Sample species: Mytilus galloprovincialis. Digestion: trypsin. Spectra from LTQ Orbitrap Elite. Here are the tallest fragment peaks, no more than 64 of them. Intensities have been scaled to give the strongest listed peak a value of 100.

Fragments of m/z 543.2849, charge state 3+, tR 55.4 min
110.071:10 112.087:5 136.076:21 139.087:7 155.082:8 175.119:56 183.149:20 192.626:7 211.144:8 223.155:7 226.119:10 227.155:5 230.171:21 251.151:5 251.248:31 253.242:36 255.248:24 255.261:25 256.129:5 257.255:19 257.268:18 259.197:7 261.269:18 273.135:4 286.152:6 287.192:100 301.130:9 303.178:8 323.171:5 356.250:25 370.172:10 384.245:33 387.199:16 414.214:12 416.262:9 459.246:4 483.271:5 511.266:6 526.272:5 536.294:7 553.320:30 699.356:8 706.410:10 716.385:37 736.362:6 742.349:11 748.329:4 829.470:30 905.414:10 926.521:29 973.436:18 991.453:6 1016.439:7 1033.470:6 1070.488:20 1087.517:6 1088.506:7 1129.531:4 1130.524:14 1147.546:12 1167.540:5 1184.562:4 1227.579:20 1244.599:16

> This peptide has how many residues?
Peptide length = 12 residues.

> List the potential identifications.
1. (tmt)-GPPPQYSERPDR - firm

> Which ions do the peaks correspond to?
mz,ion
175.119,y1
387.199,y3
1147.546,y9
1244.599,y10
287.192,b1
384.245,b2
706.410,b5
370.172,y3-NH3
526.272,y4-NH3
742.349,y6-NH3
905.414,y7-NH3
1033.470,y8-NH3
1129.531,y9-H2O
1130.524,y9-NH3
1227.579,y10-NH3
259.197,a1
356.250,a2
323.171,int. PPQ
112.087,imm(R-NH3)
136.076,imm(Y)
230.171,whole tag